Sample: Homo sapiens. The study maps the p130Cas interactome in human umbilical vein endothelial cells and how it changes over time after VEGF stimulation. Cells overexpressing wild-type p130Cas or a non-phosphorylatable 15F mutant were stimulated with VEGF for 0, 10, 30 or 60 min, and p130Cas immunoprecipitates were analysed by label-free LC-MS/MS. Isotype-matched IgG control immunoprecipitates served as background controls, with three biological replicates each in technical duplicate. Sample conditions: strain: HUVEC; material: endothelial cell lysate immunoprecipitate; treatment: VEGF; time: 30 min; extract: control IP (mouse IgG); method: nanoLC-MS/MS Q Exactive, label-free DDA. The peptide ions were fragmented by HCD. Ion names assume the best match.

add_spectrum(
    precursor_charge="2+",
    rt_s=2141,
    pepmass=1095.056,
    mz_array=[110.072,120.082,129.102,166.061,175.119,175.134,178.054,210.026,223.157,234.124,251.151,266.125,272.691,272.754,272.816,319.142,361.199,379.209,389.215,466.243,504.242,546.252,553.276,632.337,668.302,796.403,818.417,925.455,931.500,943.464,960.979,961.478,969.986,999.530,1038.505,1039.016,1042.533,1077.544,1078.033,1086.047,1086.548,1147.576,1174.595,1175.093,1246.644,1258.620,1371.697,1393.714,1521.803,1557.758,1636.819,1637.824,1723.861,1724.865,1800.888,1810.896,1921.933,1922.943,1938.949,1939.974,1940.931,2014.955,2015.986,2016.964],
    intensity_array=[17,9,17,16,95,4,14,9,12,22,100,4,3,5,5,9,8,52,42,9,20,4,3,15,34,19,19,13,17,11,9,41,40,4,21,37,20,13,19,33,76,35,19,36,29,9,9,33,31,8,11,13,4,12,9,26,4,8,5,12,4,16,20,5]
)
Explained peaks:
m/z 110.07: imm(H)
m/z 120.08: imm(F)
m/z 175.12: y1
m/z 223.16: a2
m/z 251.15: b2
m/z 266.13: internal-HQ
m/z 361.20: b3-H2O
m/z 379.21: b3
m/z 389.22: y3
m/z 466.24: b4
m/z 504.24: y4
m/z 553.28: b5
m/z 632.34: y5
m/z 668.30: b6
m/z 796.40: b7
m/z 818.42: y6
m/z 925.46: b8-H2O
m/z 931.50: y7
m/z 943.46: b8
m/z 960.98: y16-H2O²⁺
m/z 961.48: y16-NH3²⁺
m/z 969.99: y16²⁺
m/z 1038.51: y17²⁺
m/z 1042.53: b9
m/z 1086.05: p-H2O²⁺
m/z 1086.55: p-NH3²⁺
m/z 1147.58: y9
m/z 1246.64: y10
m/z 1258.62: b11
m/z 1371.70: b12
m/z 1393.71: y11
m/z 1521.80: y12
m/z 1557.76: b13
m/z 1636.82: y13
m/z 1637.82: y13 13C
m/z 1723.86: y14
m/z 1800.89: b15
m/z 1810.90: y15
m/z 1921.93: y16-NH3
m/z 1922.94: y16-NH3 13C
m/z 1938.95: y16
Rank 1: LHQSSDKFVSELWKDVDR (99%)
Mods: none
Formula: C97H149N27O31
Theoretical neutral mass: 2188.0913 Da
Share of listed intensity explained: 76%
Bonds covered: 15 of 17
Protein's organism: Homo sapiens